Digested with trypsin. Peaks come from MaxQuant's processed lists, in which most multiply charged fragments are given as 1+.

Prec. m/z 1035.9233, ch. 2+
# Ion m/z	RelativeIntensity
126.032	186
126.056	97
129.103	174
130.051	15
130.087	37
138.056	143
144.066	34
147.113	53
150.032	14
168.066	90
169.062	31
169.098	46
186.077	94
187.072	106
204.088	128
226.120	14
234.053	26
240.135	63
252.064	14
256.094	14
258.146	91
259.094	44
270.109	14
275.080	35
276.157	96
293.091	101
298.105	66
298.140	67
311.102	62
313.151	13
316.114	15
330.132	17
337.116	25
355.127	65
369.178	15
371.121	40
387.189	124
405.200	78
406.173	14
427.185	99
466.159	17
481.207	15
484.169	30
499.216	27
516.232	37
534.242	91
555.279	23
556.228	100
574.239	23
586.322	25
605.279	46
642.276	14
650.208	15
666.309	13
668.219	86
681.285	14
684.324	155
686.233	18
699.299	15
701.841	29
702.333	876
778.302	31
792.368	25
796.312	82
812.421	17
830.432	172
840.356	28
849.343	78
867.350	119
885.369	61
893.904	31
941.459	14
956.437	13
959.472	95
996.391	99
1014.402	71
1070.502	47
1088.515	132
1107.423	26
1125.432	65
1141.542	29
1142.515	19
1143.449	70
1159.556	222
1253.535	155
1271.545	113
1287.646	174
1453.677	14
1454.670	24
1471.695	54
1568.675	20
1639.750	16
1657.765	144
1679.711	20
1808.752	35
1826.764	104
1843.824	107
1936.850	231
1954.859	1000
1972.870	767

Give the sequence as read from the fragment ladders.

The neutral mass calculated from the precursor m/z 1035.9233 and charge 2+ is 2069.832 Da.

y ladder as read from the C-terminus, with water plus a proton (19.018) as the base:
y1 147.113: +128.095 = K
y2 276.157: +129.044 = E
y3 405.200: +129.043 = E
y4 534.242: +129.042 = E
y5 605.279: +71.037 = A
y6 702.333: +97.054 = P
y7 830.432: +128.099 = K
y8 959.472: +129.040 = E
y9 1088.515: +129.043 = E
y10 1159.556: +71.041 = A
y11 1287.646: +128.090 = K
Whole peptide (MH+) minus the last y ion: 783.19 = an unresolved gap

b series, reading in from the N-terminus, initial value a proton (1.007):
b? 187.072: +186.065 = a mass that would fit W, or A + D, or E + G
b? 316.114: +129.042 = E

Across the two ladders, b 316.114 to the complement of y 1287.646: 468.09 = an unresolved gap

The steps fix [186.065]E[468.09]KAEEKPAEEEK, where a mass stands for residues that they leave open.

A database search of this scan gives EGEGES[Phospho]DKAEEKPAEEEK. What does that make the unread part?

Gap 186.065 -> EG (186.064)
Gap 468.09 -> GES[Phospho]D (468.089)
Calculated mass 2069.831 Da; observed 2069.832 Da.

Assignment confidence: 99%
Assignments:
* 129.103 = y1-H2O
* 130.087 = y1-NH3
* 147.113 = y1
* 169.062 = b2-H2O
* 169.098 = internal PA
* 187.072 = b2
* 258.146 = y2-H2O
* 259.094 = internal EE
* 276.157 = y2
* 298.105 = b3-H2O
* 298.140 = internal PAE
* 316.114 = b3
* 330.132 = internal AEE
* 355.127 = b4-H2O
* 387.189 = y3-H2O
* 405.200 = y3
* 427.185 = internal PAEE
* 484.169 = b5-H2O
* 516.232 = y4-H2O
* 534.242 = y4
* 556.228 = internal PAEEE
* 605.279 = y5
* 684.324 = y6-H2O
* 686.233 = b7-H3PO4
* 701.841 = y12++
* 702.333 = y6
* 812.421 = y7-H2O
* 830.432 = y7
* 885.369 = b9-H3PO4
* 893.904 = y16-H3PO4++
* 941.459 = y8-H2O
* 959.472 = y8
* 1014.402 = b10-H3PO4
* 1070.502 = y9-H2O
* 1088.515 = y9
* 1141.542 = y10-H2O
* 1143.449 = b11-H3PO4
* 1159.556 = y10
* 1271.545 = b12-H3PO4
* 1287.646 = y11
* 1471.695 = y13-H3PO4
* 1568.675 = b15-H3PO4
* 1657.765 = y15-H3PO4
* 1826.764 = b17-H3PO4
* 1843.824 = y17-H3PO4